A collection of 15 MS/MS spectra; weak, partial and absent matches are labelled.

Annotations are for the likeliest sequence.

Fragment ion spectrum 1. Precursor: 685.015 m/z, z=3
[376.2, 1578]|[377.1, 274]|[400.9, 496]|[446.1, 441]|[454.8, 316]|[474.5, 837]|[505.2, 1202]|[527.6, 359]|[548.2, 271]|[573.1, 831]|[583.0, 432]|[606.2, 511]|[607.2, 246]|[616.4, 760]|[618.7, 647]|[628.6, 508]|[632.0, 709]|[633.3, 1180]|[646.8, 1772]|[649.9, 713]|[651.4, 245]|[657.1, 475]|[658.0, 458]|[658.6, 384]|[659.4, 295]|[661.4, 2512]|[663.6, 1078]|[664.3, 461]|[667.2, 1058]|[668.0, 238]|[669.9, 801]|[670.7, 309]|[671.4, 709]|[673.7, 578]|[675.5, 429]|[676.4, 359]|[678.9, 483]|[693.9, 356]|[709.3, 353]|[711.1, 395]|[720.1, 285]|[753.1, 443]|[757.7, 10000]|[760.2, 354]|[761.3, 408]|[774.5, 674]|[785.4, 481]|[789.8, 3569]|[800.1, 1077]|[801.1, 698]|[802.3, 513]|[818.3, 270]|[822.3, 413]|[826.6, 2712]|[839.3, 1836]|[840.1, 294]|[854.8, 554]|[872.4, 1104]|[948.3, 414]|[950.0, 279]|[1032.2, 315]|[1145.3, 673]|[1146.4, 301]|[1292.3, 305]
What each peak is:
376.2  y1
377.1  y1 isotope
505.2  y2
573.1  b7 2+
633.3  y3
646.8  b8 2+
709.3  b4
761.3  y4
839.3  b11 2+
872.4  b5
1145.3  b7
1146.4  b7 isotope
Top candidate: [TMT6plex]-VGC[Carbamidomethyl]YYC[Carbamidomethyl]LFQQEK[TMT6plex]
Confidence: 99%
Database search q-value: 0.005 | Measured neutral mass: 2052.023 Da

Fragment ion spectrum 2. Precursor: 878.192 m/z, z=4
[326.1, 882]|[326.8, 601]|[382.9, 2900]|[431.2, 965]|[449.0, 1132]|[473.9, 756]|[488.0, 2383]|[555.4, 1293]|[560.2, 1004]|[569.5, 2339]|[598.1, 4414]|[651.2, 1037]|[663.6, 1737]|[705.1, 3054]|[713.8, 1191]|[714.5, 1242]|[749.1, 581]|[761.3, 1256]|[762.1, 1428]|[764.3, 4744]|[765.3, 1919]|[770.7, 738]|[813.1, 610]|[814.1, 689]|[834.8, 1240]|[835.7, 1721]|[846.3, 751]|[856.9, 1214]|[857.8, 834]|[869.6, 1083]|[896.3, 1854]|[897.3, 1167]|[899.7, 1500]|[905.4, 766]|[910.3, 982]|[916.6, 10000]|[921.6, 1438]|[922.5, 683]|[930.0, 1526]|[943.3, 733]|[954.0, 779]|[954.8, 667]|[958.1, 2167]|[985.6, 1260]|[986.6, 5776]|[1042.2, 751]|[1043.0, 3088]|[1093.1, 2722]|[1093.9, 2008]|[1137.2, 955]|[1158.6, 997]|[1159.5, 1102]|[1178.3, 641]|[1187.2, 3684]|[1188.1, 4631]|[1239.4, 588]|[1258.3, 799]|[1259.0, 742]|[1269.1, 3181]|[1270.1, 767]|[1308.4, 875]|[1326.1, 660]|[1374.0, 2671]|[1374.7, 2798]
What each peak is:
326.1  b4 2+
382.9  b5 2+
431.2  b6 2+
449.0  y7 2+
488.0  b7 2+
569.5  b8 2+
598.1  b9 2+
651.2  b4
663.6  b10 2+
713.8  b11 2+
749.1  y12 2+
764.3  b5
765.3  b5 isotope
770.7  b12 2+
846.3  y21 3+
856.9  y14 2+
896.3  y7
897.3  y7 isotope
899.7  b14 2+
921.6  y15 2+
943.3  b15 2+
954.0  y24 3+
1093.1  y18 2+
1158.6  y19 2+
1187.2  y20 2+
1258.3  b20 2+
1374.0  y23 2+
Top candidate: [TMT6plex]-VHGQLPLYGMTIEESEEEWGVPHC[Carbamidomethyl]LTLR
Confidence: 99%
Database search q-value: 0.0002 | Measured neutral mass: 3508.739 Da

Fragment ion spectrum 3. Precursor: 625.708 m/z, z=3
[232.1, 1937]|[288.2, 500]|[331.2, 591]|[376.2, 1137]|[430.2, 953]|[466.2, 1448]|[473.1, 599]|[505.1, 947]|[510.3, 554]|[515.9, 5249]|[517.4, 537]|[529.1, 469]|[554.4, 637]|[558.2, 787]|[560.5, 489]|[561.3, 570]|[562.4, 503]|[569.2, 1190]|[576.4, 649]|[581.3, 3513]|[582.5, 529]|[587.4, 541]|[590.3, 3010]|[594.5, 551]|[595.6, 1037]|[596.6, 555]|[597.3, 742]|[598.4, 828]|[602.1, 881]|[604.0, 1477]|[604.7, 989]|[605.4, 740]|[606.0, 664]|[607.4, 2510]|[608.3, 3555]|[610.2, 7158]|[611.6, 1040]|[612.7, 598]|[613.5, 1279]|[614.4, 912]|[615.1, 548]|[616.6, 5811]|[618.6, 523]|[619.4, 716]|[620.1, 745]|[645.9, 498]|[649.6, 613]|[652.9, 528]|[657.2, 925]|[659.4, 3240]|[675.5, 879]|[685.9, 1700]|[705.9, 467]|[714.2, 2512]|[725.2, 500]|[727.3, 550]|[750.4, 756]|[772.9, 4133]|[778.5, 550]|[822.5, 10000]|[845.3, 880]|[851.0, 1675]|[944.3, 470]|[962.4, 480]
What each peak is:
232.1  y2
331.2  y3
430.2  y4
466.2  b6 2+
515.9  b7 2+
529.1  y10 2+
558.2  y5
581.3  b8 2+
610.2  b9 2+
657.2  y6
659.4  b10 2+
714.2  y7
772.9  b12 2+
822.5  b13 2+
845.3  y8
851.0  b14 2+
944.3  y9
Top candidate: [TMT6plex]-YLAQIIVMGVQVVGR
Confidence: 90%
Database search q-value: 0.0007 | Measured neutral mass: 1874.102 Da

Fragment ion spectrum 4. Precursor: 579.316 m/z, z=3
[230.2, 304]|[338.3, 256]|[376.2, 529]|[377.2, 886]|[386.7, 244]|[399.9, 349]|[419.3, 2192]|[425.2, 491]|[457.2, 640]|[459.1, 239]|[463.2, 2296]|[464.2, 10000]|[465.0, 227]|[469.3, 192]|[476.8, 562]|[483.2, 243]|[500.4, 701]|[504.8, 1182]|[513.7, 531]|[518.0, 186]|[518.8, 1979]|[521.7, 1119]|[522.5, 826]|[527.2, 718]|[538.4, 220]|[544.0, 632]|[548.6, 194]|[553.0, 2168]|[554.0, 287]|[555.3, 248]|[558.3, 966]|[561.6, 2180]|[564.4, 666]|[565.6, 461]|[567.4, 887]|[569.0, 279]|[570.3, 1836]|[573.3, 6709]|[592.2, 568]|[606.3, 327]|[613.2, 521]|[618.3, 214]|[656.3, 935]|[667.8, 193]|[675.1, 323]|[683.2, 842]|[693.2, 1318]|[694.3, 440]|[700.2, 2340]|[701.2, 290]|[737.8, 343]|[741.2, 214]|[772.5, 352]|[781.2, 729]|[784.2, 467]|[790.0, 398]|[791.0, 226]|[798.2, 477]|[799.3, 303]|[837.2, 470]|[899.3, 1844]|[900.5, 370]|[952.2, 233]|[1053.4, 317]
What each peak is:
419.3  y6 2+
425.2  y3
457.2  b2
476.8  y7 2+
518.8  b7 2+
527.2  y8 2+
553.0  y4
554.0  y4 isotope
570.3  b3
573.3  precursor-H2O 3+
592.2  b8 2+
656.3  b9 2+
683.2  b4
700.2  y5
701.2  y5 isotope
737.8  b10 2+
781.2  b11 2+
784.2  b5
837.2  y6
899.3  b6
900.5  b6 isotope
952.2  y7
1053.4  y8
Top candidate: [TMT6plex]-NILLTDHFQYSR
Confidence: 99%
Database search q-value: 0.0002 | Measured neutral mass: 1734.926 Da

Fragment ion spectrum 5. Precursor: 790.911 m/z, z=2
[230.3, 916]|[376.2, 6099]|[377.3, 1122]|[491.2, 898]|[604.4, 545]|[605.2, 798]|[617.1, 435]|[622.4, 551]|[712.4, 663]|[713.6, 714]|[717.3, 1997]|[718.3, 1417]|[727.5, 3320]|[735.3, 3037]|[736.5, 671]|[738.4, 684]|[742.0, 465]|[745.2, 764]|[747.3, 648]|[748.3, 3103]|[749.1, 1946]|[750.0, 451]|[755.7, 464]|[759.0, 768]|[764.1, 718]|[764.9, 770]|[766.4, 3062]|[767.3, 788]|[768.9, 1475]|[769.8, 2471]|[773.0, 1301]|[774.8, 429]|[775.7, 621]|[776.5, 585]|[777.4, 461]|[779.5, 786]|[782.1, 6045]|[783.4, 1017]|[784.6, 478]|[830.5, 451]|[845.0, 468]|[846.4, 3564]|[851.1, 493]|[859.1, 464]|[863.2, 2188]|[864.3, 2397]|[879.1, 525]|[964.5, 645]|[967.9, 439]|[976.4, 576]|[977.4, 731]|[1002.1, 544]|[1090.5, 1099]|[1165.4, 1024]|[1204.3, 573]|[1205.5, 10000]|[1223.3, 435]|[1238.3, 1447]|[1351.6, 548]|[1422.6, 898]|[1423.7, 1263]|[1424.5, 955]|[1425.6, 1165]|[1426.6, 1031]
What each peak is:
376.2  y1
377.3  y1 isotope
491.2  y2
604.4  y3-H2O
622.4  y3
735.3  y4
782.1  precursor-H2O 2+
846.4  b5
964.5  y6
1090.5  b7
1165.4  y8
1205.5  b8
Top candidate: [TMT6plex]-WNSNDLMDK[TMT6plex]
Confidence: 99%
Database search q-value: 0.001 | Measured neutral mass: 1579.807 Da

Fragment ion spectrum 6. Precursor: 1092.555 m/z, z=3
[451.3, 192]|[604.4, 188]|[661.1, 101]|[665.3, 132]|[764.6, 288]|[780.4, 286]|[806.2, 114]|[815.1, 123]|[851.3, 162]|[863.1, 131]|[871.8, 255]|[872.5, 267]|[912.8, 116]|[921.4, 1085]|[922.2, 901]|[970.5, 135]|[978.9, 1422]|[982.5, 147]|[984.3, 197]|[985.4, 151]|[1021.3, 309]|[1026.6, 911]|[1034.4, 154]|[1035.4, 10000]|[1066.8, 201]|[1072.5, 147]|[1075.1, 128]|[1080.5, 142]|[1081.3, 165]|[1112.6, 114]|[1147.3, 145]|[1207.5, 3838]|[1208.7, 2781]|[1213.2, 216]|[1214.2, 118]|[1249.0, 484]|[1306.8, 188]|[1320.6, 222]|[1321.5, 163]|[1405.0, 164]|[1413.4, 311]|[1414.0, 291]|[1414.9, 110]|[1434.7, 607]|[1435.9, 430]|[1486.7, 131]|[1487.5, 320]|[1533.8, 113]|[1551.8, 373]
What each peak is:
764.6  b11 2+
780.4  y6
871.8  b13 2+
921.4  b14 2+
978.9  b15 2+
1035.4  b16 2+
1207.5  y10
1213.2  b19 2+
1320.6  y11
1321.5  y11 isotope
1413.4  b23 2+
1434.7  y12
1435.9  y12 isotope
1533.8  y13
Top candidate: [TMT6plex]-HLDYLIQATNETNVNIPQMADTLFER
Confidence: 99%
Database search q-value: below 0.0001 | Measured neutral mass: 3274.643 Da

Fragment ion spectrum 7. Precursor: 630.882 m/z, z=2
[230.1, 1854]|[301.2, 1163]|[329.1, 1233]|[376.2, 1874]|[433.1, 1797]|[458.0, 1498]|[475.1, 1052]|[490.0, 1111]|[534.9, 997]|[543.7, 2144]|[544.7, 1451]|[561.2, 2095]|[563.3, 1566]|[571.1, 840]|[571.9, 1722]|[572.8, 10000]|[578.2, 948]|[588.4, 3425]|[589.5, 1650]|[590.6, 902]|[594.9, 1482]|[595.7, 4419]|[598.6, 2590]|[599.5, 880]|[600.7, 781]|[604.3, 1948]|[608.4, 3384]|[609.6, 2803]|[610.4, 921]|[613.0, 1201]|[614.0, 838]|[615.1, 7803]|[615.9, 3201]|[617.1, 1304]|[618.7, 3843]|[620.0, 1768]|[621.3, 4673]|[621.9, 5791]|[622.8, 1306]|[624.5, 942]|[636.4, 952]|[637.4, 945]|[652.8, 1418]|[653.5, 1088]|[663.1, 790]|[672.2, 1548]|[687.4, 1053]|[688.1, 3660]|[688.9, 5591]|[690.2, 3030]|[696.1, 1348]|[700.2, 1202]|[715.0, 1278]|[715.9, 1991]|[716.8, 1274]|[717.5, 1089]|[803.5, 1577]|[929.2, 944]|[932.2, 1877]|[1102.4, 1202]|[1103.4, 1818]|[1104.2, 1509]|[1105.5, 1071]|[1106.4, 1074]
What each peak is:
301.2  a1
329.1  b1
376.2  y1
458.0  b2
490.0  y2
561.2  y3
571.1  b3
621.9  precursor-H2O 2+
672.2  y4-H2O or a4
690.2  y4
700.2  b4
803.5  y5
932.2  y6
Top candidate: [TMT6plex]-VEIEANK[TMT6plex]
Confidence: 98%
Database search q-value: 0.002 | Measured neutral mass: 1259.749 Da

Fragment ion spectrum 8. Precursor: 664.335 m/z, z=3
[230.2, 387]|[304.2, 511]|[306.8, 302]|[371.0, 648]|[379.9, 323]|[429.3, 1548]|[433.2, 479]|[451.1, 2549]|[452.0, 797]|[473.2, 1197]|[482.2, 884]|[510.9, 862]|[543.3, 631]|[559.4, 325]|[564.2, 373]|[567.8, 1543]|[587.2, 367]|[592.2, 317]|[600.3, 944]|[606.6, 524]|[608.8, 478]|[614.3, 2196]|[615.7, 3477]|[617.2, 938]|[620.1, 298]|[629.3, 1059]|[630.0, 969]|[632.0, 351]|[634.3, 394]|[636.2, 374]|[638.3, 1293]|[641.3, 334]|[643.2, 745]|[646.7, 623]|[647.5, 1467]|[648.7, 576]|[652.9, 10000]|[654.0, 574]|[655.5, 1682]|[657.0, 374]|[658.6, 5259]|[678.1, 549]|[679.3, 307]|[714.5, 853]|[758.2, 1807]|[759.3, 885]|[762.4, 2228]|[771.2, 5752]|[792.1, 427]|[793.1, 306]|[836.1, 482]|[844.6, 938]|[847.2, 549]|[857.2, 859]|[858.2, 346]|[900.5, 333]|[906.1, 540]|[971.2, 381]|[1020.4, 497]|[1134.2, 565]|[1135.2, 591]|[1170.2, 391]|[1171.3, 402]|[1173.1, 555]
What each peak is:
429.3  b6 2+
451.1  y3
452.0  y3 isotope
510.9  y8 2+ or b3-H2O
543.3  b8 2+
564.2  y4
567.8  y9 2+
600.3  b9 2+
617.2  y10 2+
658.6  precursor-H2O 3+
678.1  y5
679.3  y5 isotope
714.5  b11 2+
758.2  b5
759.3  b5 isotope
771.2  b12 2+
792.1  y6
844.6  b13 2+
857.2  b6
858.2  b6 isotope
906.1  y7
971.2  b7
1020.4  y8
1134.2  y9
Top candidate: [TMT6plex]-QNGTQVNNNNNIFER
Confidence: 99%
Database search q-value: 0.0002 | Measured neutral mass: 1989.983 Da

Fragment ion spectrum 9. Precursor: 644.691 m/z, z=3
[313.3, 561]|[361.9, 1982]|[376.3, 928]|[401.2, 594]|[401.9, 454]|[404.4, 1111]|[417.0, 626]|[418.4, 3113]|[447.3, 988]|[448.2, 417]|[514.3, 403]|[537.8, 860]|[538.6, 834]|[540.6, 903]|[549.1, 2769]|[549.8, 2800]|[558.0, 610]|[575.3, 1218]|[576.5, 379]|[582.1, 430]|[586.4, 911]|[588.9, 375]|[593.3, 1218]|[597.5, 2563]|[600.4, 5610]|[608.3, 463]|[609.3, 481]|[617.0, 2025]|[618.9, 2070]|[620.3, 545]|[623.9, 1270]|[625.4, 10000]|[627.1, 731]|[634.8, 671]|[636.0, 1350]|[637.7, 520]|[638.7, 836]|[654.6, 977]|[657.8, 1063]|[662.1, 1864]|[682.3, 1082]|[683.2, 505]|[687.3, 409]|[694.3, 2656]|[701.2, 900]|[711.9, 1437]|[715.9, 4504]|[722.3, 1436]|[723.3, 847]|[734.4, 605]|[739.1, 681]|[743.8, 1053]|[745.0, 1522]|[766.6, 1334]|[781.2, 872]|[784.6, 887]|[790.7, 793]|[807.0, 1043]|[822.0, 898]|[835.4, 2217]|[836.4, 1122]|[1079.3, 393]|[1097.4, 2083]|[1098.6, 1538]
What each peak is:
417.0  y3
418.4  b6 2+
514.3  y4
549.1  y10 2+
608.3  b4-NH3
625.4  b4
638.7  precursor-H2O 3+
654.6  y12 2+
682.3  y6
683.2  y6 isotope
694.3  a5
722.3  b5
723.3  b5 isotope
835.4  b6
836.4  b6 isotope
1097.4  y10
1098.6  y10 isotope
Top candidate: [TMT6plex]-GPLQPLPGTC[Carbamidomethyl]PAPEIR
Confidence: 90%
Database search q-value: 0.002 | Measured neutral mass: 1931.051 Da

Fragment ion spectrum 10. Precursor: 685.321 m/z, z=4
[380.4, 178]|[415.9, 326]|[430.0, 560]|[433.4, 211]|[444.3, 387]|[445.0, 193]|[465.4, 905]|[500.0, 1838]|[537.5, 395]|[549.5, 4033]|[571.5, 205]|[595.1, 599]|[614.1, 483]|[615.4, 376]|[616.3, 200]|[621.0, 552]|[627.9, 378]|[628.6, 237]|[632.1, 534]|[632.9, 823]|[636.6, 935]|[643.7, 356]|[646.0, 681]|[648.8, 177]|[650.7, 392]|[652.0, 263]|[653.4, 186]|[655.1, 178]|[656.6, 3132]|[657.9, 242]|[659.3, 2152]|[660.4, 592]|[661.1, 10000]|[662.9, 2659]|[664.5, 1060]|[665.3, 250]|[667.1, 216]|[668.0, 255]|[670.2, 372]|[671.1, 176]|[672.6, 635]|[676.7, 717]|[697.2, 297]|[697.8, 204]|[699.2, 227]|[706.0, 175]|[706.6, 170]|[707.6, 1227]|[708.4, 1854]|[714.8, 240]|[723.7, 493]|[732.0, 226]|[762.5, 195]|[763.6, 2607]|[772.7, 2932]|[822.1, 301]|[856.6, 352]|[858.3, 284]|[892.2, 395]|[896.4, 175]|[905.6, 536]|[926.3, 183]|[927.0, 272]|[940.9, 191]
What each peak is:
433.4  y2
465.4  b7 2+
500.0  b8-H3PO4 2+
549.5  b9-H3PO4 2+
614.1  b10-H3PO4 2+
659.3  y11-H3PO4 2+
661.1  precursor-H3PO4 4+
662.9  b10 2+
664.5  y10 2+
707.6  y11 2+
763.6  y12-H2O 2+ or b19-H2O 3+
772.7  y12 2+
822.1  y13 2+
858.3  b6
905.6  y14 2+
Top candidate: [TMT6plex]-HTFSGVAS[Phospho]VESSS[Phospho]GEAFHVGK[TMT6plex]
Confidence: 55%
Next best: [TMT6plex]-HTFSGVAS[Phospho]VESS[Phospho]SGEAFHVGK[TMT6plex], 20%; [TMT6plex]-HTFSGVAS[Phospho]VES[Phospho]SSGEAFHVGK[TMT6plex], 15%
Measured neutral mass: 2737.255 Da

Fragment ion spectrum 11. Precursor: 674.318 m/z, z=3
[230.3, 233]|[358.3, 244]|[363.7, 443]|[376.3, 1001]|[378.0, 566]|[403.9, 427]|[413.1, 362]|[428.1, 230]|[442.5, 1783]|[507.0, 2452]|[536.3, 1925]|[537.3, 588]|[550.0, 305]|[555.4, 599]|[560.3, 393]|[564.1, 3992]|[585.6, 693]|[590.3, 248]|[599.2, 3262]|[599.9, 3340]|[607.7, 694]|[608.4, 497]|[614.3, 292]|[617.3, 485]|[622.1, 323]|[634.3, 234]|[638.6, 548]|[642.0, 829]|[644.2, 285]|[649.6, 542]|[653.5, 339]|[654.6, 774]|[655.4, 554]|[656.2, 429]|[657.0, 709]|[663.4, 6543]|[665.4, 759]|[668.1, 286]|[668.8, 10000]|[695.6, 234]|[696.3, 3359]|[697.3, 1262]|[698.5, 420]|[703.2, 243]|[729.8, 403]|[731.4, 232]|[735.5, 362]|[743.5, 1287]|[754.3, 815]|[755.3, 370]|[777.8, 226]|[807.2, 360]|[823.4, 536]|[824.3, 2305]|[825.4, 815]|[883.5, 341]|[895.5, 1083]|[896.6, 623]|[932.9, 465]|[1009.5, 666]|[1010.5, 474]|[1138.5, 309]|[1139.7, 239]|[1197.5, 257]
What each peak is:
376.3  y1
442.5  b6 2+
507.0  b7 2+
536.3  y2
537.3  y2 isotope
560.3  b3
564.1  b8 2+
599.2  b9 2+
617.3  b4
634.3  y8 2+
663.4  b10 2+
696.3  y3
697.3  y3 isotope
731.4  y10 2+
743.5  b11 2+
754.3  b5
755.3  b5 isotope
824.3  y4
825.4  y4 isotope
883.5  b6
895.5  y5
896.6  y5 isotope
1009.5  y6
1010.5  y6 isotope
1138.5  y7
1197.5  b9
Top candidate: [TMT6plex]-QAMGHEENAQC[Carbamidomethyl]C[Carbamidomethyl]K[TMT6plex]
Confidence: 99%
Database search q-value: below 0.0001 | Measured neutral mass: 2019.932 Da

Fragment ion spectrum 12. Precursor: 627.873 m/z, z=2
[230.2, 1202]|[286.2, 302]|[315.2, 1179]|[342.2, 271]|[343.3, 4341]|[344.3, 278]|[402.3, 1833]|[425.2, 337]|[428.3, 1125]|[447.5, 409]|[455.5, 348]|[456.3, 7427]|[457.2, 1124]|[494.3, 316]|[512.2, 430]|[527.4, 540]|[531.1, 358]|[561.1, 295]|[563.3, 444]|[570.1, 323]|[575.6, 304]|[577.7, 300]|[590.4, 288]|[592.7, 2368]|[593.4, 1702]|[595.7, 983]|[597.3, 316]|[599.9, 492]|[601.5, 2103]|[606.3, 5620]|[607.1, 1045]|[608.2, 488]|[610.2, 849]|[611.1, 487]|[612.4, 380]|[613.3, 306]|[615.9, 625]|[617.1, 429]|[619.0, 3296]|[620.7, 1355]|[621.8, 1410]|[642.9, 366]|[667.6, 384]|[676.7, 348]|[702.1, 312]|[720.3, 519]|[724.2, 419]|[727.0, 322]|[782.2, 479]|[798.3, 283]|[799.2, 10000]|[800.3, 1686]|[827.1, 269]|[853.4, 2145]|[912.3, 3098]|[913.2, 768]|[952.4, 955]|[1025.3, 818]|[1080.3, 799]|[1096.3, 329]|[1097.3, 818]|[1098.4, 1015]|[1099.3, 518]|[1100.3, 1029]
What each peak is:
315.2  a1
343.3  b1
402.3  y3
428.3  a2
456.3  b2
457.2  b2 isotope
531.1  y4
610.2  b4
619.0  precursor-H2O 2+
702.1  y6
724.2  b5
782.2  y7-NH3
799.2  y7
800.3  y7 isotope
853.4  b6
912.3  y8
913.2  y8 isotope
952.4  b7
1080.3  b8
Top candidate: [TMT6plex]-LIPGNEVQR
Confidence: 99%
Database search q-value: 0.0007 | Measured neutral mass: 1253.731 Da

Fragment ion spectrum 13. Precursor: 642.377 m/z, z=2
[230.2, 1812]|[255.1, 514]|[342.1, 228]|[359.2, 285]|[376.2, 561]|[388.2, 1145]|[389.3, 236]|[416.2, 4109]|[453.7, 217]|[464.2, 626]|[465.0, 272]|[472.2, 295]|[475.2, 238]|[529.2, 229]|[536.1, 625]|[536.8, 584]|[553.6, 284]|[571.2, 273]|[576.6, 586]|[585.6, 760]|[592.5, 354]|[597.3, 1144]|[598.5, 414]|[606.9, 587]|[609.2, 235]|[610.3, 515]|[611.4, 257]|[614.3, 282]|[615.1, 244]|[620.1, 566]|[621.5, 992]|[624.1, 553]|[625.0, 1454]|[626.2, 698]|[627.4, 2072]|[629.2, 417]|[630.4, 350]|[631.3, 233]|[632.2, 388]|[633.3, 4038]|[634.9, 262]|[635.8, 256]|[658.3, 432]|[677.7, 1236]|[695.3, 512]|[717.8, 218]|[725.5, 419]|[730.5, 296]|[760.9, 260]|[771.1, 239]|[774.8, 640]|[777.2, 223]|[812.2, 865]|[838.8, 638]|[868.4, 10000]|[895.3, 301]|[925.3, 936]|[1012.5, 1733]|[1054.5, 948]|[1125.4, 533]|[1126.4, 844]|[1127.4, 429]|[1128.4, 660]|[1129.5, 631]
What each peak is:
342.1  y3-NH3
359.2  y3
388.2  a1
416.2  b1
472.2  y4
633.3  precursor-H2O 2+
658.3  y5
812.2  b4
868.4  y7
925.3  b5
1012.5  b6
Top candidate: [TMT6plex]-WPLWLSPR
Confidence: 99%
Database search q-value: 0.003 | Measured neutral mass: 1282.739 Da

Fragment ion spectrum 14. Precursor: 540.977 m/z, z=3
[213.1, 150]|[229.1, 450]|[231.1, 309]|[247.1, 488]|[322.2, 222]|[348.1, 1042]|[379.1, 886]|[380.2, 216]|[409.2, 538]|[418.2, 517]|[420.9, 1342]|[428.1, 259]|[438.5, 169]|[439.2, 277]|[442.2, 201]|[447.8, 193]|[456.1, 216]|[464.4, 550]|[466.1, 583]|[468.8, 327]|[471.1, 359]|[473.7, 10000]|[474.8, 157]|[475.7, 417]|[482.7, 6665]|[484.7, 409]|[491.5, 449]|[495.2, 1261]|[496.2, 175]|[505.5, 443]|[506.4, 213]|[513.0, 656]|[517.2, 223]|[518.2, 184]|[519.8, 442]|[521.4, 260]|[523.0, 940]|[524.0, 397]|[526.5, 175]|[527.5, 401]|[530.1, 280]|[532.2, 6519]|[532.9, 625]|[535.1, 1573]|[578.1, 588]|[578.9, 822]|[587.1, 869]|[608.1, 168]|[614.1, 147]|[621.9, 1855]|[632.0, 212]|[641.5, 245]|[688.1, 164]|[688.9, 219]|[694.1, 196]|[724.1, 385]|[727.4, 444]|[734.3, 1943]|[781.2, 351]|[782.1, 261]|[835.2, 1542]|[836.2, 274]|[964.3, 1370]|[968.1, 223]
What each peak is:
322.2  y2
348.1  y6 2+
379.1  y3
380.2  y3 isotope
420.9  b6 2+
464.4  b7 2+
466.1  y4
495.2  y9-H2O 2+
535.1  precursor-H2O 3+
621.9  b10 2+
727.4  b5
781.2  y7
Top candidate: [TMT6plex]-IAEALLSDLSGFR
Confidence: 90%
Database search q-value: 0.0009 | Measured neutral mass: 1619.909 Da

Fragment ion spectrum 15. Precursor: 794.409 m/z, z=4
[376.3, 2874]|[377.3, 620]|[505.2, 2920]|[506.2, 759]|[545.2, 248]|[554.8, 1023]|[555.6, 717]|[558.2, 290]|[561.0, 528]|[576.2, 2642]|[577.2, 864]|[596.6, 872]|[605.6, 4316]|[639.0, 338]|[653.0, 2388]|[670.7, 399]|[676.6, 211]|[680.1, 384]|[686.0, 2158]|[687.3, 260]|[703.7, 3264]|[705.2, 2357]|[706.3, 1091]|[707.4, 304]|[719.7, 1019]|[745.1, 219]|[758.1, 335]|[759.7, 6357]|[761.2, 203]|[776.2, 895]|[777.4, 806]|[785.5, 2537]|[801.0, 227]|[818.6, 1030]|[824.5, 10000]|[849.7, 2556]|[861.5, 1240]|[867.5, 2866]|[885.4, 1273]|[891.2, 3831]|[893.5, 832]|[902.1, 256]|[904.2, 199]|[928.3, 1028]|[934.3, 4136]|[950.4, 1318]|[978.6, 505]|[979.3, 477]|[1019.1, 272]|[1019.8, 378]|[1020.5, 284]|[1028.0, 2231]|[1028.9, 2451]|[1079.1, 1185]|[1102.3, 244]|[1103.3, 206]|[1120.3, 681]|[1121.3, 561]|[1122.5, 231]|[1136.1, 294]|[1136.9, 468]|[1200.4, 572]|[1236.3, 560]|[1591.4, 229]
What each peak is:
376.3  y1
377.3  y1 isotope
505.2  y2
506.2  y2 isotope
554.8  b8 2+
558.2  y3-H2O
576.2  y3
577.2  y3 isotope
605.6  b9 2+
639.0  y10 2+
703.7  b11 2+
705.2  y4
706.3  y4 isotope
776.2  y5
849.7  b13 2+
885.4  y14 2+
893.5  b14 2+
904.2  y6
950.4  b15 2+
978.6  b16 2+
1028.0  b17 2+
1120.3  y8
1121.3  y8 isotope
1136.1  b19 2+
Top candidate: [TMT6plex]-AIALC[Carbamidomethyl]HNVTPVYESNGVTDQAEAEK[TMT6plex]
Confidence: 99%
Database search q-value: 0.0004 | Measured neutral mass: 3173.607 Da

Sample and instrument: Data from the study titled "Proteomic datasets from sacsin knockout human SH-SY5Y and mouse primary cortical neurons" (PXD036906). The sample was obtained from Mus musculus. Digestion of the proteins employed trypsin. Fragmentation = CID. Fragment tolerance: 0.5 m/z.